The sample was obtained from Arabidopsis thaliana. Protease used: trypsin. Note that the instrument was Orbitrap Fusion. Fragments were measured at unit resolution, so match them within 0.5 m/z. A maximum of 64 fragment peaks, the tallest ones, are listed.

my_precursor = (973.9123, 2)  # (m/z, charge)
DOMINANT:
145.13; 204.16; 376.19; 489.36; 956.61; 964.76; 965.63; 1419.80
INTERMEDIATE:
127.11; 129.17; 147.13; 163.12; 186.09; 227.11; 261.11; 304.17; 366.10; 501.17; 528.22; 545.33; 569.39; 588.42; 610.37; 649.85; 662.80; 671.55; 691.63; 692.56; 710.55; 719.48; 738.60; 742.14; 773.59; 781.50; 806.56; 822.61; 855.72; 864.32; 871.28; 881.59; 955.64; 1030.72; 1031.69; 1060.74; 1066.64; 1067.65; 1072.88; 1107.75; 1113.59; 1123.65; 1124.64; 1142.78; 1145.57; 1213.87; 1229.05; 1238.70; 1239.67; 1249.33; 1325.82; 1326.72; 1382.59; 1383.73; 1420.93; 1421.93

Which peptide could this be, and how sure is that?
* TSDM[+15.9949]NGSDGPYSMVLDNK - 99%

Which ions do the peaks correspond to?
* 129.17 = y1-H2O
* 147.13 = y1
* 261.11 = y2
* 304.17 = b3
* 376.19 = y3
* 489.36 = y4
* 588.42 = y5
* 719.48 = y6
* 806.56 = y7
* 822.61 = y15^2
* 864.32 = b9-NH3
* 964.76 = parent-H2O^2
* 1066.64 = y9
* 1067.65 = y9+i
* 1123.65 = y10
* 1124.64 = y10+i
* 1238.70 = y11
* 1239.67 = y11+i
* 1325.82 = y12
* 1326.72 = y12+i
* 1382.59 = y13
* 1383.73 = y13+i

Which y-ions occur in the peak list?
y1, y2, y3, y4, y5, y6, y7, y9, y10, y11, y12, y13 and y15.